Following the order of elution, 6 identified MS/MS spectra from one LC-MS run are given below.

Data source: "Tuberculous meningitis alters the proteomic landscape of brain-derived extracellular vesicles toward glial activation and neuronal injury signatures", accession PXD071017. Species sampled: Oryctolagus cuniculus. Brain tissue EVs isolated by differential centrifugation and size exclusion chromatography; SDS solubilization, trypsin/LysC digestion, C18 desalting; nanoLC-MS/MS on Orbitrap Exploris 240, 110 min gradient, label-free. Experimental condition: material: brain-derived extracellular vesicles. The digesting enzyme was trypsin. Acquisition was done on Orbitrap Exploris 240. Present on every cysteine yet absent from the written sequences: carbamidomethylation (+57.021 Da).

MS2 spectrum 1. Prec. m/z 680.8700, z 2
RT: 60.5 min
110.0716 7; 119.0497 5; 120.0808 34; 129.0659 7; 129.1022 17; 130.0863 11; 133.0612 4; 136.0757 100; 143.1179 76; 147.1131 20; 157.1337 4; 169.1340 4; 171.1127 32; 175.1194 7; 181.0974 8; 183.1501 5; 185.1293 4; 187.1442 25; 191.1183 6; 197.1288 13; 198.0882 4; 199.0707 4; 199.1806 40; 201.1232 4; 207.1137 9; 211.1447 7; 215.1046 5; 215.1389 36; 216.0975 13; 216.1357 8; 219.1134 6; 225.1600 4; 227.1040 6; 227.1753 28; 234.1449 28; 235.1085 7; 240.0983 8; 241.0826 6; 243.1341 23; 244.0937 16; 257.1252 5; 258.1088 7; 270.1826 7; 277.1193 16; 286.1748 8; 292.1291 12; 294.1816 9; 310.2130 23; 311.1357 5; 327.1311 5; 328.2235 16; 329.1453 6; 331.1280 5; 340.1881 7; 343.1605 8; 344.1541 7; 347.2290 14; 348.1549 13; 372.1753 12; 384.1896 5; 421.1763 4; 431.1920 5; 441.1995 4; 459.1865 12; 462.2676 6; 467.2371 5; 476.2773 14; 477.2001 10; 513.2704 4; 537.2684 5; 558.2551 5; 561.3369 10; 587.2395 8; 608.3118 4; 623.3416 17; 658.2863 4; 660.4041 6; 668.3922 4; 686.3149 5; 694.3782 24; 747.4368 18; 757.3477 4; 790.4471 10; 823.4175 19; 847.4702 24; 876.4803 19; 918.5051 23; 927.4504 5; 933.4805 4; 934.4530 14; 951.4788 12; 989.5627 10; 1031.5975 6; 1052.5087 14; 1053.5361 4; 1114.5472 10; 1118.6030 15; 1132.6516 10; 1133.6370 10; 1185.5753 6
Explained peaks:
  175.1194 y1 +R
  462.2676 y4 +SSL
  561.3369 y5 +V
  660.4041 y6 +V
  747.4368 y7 +S
  876.4803 y8 +E
  989.5627 y9 +L
  1118.6030 y10 +E
  243.1341 b2 +LE
  372.1753 b3 +E
  215.1389 a2
Call: LEELESVVSSLR
Confidence in the match: 0.90
Other candidates: none in contention
Calculated monoisotopic mass: 1359.7246 Da
Likely interfering peptide: GIVDQSQQAYQEAFEISK, 3+, precursor 681.00. Ions: y1 147.1131, b2 171.1127, y2 234.1449, b3 270.1826, y3 347.2290, b5 513.2704, y5 623.3416, y6 694.3782, y7 823.4175, b9 927.4504, y8 951.4788, y9 1114.5472, y10 1185.5753

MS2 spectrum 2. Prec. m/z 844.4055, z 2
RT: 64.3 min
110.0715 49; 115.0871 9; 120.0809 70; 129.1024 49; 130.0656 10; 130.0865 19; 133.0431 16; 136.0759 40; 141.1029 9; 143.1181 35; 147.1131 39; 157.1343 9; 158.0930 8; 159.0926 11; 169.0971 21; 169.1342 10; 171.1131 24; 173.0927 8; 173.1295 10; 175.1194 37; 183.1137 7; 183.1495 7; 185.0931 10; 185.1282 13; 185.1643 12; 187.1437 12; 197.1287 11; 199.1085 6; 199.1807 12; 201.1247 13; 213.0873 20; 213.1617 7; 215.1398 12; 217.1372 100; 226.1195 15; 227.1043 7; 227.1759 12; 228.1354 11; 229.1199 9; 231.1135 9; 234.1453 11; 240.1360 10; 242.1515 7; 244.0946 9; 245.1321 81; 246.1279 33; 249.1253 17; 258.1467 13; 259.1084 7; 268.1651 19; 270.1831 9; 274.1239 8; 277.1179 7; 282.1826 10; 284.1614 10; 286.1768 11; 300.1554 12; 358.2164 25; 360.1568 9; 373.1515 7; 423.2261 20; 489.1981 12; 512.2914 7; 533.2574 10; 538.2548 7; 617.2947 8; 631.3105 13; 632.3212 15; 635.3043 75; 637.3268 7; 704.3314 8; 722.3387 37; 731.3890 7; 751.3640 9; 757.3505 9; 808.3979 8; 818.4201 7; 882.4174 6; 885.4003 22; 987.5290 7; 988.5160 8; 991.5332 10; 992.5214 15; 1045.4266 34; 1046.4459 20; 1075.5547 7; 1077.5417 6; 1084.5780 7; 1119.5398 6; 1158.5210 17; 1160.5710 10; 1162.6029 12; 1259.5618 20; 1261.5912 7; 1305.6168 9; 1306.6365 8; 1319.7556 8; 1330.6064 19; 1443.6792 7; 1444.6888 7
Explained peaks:
  147.1131 y1 +K
  423.2261 y3 +FE
  538.2548 y4 +D
  635.3043 y5 +P
  722.3387 y6 +S
  885.4003 y7 +Y
  1045.4266 y8 +C
  1158.5210 y9 +L
  1259.5618 y10 +T
  1330.6064 y11 +A
  1443.6792 y12 +L
  245.1321 b2 +ML
  358.2164 b3 +L
  129.1024 y1-H2O
  130.0865 y1-NH3
  258.1467 y2-H2O
  617.2947 y5-H2O
  704.3314 y6-H2O
  512.2914 b5-H2O
  217.1372 a2
  157.1343 int LA-CO
  173.0927 int AT
  185.0931 int SP
  185.1282 int LA
  187.1437 int TL-CO
  197.1287 int TL-H2O
  199.1807 int LL-CO
  213.0873 int PD
  215.1398 int TL
  227.1759 int LL
  246.1279 int LC-CO
  249.1253 int FE-CO
  259.1084 int FE-H2O
  268.1651 int LAT-H2O
  274.1239 int LC
  277.1179 int FE
  286.1768 int LAT
  360.1568 int PDF
  489.1981 int PDFE
  120.0809 imm(F)
  133.0431 imm(C(cam))
  136.0759 imm(Y)
  1444.6888 y12 M+1
Call: MLLATLCYSPDFEK
Confidence in the match: 0.99
Other candidates: none in contention
Calculated monoisotopic mass: 1686.7997 Da

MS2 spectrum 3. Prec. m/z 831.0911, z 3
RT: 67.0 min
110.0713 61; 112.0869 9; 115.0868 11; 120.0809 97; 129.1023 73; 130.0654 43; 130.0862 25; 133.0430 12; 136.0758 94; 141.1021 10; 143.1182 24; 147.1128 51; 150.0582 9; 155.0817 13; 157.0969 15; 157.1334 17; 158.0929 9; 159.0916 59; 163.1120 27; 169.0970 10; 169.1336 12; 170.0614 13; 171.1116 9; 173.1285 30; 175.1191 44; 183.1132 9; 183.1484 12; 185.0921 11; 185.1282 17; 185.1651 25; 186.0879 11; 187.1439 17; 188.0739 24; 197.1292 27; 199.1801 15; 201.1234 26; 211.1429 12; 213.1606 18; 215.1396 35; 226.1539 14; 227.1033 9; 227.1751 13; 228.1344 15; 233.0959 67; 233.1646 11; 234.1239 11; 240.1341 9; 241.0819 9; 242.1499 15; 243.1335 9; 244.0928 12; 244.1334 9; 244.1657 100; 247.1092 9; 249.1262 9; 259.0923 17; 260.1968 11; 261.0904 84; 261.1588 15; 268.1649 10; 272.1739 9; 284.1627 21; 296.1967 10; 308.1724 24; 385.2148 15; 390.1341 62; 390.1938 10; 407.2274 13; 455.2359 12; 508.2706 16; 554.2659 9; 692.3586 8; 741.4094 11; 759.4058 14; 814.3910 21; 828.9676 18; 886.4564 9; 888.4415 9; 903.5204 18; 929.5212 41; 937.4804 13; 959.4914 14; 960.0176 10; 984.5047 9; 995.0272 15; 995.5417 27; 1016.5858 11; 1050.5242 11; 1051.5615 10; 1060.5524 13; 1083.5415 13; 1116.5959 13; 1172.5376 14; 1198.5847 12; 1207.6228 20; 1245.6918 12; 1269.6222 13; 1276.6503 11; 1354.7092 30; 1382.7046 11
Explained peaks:
  147.1128 y1 +K
  244.1657 y2 +P
  407.2274 y3 +Y
  508.2706 y4 +T
  1207.6228 y10
  828.9676 y14++
  995.0272 y17++ +ANF
  1051.5615 y18++ +I
  261.0904 b2 +ME
  390.1341 b3 +E
  129.1023 y1-H2O
  130.0862 y1-NH3
  226.1539 y2-H2O
  233.0959 a2
  112.0869 imm(R-NH3)
  120.0809 imm(F)
  136.0758 imm(Y)
  159.0916 imm(W)
Call: MEEIANFPVRPSDVWIVTYPK
Confidence in the match: 0.90
Other candidates: none in contention
Calculated monoisotopic mass: 2490.2617 Da

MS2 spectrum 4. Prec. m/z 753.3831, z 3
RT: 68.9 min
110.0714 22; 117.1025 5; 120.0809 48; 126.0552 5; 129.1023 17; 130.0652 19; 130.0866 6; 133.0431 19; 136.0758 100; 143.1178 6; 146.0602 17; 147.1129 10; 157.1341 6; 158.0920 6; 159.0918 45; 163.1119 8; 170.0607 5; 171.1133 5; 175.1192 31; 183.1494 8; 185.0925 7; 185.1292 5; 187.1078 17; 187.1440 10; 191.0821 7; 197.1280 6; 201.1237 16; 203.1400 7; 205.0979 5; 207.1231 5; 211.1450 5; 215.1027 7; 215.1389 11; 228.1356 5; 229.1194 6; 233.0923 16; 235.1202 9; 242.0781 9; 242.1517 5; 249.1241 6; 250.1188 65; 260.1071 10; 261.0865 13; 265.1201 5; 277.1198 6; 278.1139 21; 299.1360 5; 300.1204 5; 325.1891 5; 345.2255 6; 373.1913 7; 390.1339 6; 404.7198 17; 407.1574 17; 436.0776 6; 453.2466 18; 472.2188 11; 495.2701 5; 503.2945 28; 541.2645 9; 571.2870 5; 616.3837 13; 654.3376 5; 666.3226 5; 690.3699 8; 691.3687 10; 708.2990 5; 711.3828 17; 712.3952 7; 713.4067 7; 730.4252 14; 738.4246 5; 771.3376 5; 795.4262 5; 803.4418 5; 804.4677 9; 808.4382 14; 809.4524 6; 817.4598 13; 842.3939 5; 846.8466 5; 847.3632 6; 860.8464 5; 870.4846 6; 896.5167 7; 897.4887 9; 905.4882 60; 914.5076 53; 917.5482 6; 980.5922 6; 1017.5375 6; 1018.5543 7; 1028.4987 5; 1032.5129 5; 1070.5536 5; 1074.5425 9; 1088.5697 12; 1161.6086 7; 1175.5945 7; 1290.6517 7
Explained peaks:
  711.3828 y6
  808.4382 y7 +P
  404.7198 y7++
  905.4882 y8 +P
  453.2466 y8++
  1018.5543 y9 +I
  229.1194 b2 +DI
  472.2188 b4 +WG
  571.2870 b5 +V
  201.1237 a2
  159.0918 imm(W)
Call: DIWGVEPSDLQIPPPNIPRD
Confidence in the match: 0.90
Other candidates: none in contention
Calculated monoisotopic mass: 2257.1379 Da

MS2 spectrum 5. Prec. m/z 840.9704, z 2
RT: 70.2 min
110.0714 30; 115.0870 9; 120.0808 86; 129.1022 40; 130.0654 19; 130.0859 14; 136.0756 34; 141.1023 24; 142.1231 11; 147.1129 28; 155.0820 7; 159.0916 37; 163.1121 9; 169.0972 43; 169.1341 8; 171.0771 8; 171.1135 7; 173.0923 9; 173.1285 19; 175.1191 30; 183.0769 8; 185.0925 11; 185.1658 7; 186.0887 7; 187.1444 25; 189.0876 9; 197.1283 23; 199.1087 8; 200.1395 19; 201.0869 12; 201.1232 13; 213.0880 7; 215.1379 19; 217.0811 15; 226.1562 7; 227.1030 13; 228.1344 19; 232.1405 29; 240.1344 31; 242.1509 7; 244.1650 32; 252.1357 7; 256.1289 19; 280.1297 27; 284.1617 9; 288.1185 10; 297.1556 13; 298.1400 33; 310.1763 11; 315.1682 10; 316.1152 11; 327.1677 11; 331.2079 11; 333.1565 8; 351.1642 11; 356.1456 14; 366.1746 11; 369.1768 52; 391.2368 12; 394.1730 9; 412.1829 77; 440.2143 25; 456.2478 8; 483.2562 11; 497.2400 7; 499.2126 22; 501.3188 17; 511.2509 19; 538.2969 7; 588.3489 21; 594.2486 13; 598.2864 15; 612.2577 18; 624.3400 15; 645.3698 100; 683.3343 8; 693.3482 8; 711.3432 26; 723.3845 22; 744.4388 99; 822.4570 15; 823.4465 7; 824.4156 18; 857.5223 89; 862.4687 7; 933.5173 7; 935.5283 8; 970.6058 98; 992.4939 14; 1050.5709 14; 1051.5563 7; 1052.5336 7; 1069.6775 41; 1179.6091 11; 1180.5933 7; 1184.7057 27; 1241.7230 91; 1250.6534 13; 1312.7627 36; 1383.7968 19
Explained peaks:
  175.1191 y1 +R
  232.1405 y2 +G
  331.2079 y3 +V
  501.3188 y5 +GL
  588.3489 y6 +S
  645.3698 y7 +G
  744.4388 y8 +V
  857.5223 y9 +I
  970.6058 y10 +L
  1069.6775 y11 +V
  1184.7057 y12 +D
  1241.7230 y13 +G
  1312.7627 y14 +A
  1383.7968 y15 +A
  201.0869 b2 +[Acetyl]-AS
  298.1400 b3 +P
  369.1768 b4 +A
  440.2143 b5 +A
  497.2400 b6 +G
  612.2577 b7 +D
  824.4156 b9 +VL
  183.0769 b2-H2O
  280.1297 b3-H2O
  351.1642 b4-H2O
  594.2486 b7-H2O
  173.0923 a2
  141.1023 int PA-CO
  169.0972 int PA
  171.1135 int GL
  185.0925 int SP
  240.1344 int PAA
  256.1289 int SPA
  297.1556 int PAAG
  315.1682 int GSGL
  327.1677 int SPAA
  412.1829 int PAAGD
  511.2509 int PAAGDV
Call: [Acetyl]-ASPAAGDVLIVGSGLVGR
Confidence in the match: 0.99
Other candidates: none in contention
Calculated monoisotopic mass: 1679.9206 Da
Likely interfering peptide: ITSEAEDLVANFFPK, 2+, precursor 840.92. Ions: y1 147.1129, b2 215.1379, y2 244.1650, y3 391.2368, y6 723.3845, y7 822.4570, y10 1179.6091

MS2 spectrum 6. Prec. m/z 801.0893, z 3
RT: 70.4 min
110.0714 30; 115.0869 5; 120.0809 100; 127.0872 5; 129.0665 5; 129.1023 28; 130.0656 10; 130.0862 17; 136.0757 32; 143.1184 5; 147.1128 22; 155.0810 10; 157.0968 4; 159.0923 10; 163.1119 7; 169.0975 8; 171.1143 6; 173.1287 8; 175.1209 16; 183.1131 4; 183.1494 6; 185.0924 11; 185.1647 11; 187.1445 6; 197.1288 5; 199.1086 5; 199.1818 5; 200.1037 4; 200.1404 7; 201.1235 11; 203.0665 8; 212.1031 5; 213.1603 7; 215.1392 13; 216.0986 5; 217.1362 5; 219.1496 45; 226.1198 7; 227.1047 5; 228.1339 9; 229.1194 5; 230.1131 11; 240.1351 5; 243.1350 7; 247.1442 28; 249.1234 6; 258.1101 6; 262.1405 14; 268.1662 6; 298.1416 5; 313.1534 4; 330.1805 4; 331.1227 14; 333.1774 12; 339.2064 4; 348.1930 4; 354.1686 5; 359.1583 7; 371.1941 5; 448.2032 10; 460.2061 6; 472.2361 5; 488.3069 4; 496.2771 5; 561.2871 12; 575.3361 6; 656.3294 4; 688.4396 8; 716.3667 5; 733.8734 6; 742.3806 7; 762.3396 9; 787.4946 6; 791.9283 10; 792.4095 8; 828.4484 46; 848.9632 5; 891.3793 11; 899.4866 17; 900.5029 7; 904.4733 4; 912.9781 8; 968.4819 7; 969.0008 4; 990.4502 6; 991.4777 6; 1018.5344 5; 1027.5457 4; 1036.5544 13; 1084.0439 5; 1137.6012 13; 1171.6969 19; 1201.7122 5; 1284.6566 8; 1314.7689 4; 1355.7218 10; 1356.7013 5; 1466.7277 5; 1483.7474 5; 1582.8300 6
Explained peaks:
  147.1128 y1 +K
  262.1405 y2 +D
  333.1774 y3 +A
  448.2032 y4 +D
  561.2871 y5 +L
  828.4484 y8 +PAV
  899.4866 y9 +A
  1036.5544 y10 +H
  1137.6012 y11 +T
  1284.6566 y12 +F
  1355.7218 y13 +A
  1483.7474 y14 +Q
  742.3806 y14++
  1582.8300 y15 +V
  791.9283 y15++
  912.9781 y17++ +EL
  1027.5457 y19++ +TQ
  247.1442 b2 +VF
  348.1930 b3 +T
  129.1023 y1-H2O
  130.0862 y1-NH3
  1018.5344 y10-H2O
  1466.7277 y14-NH3
  733.8734 y14-NH3++
  904.4733 y17-NH3++
  968.4819 y18-NH3++
  330.1805 b3-H2O
  969.0008 b18-NH3++
  219.1496 a2
  143.1184 int AV-CO
  169.0975 int AP
  171.1143 int AV
  185.1647 int LV-CO
  200.1037 int QA
  200.1404 int VQ-CO
  201.1235 int LD-CO
  212.1031 int TQ-H2O
  213.1603 int LV
  215.1392 int EL-CO
  228.1339 int VQ
  229.1194 int LD
  230.1131 int TQ
  240.1351 int APA
  243.1350 int EL
  249.1234 int FT
  258.1101 int QE
  268.1662 int PAV
  339.2064 int APAV
  359.1583 int TQE
  371.1941 int QEL
  460.2061 int TTQE
  496.2771 int PAVLD
  110.0714 imm(H)
  120.0809 imm(F)
Call: VFTTQELVQAFTHAPAVLDADK
Confidence in the match: 0.99
Other candidates: none in contention
Calculated monoisotopic mass: 2400.2325 Da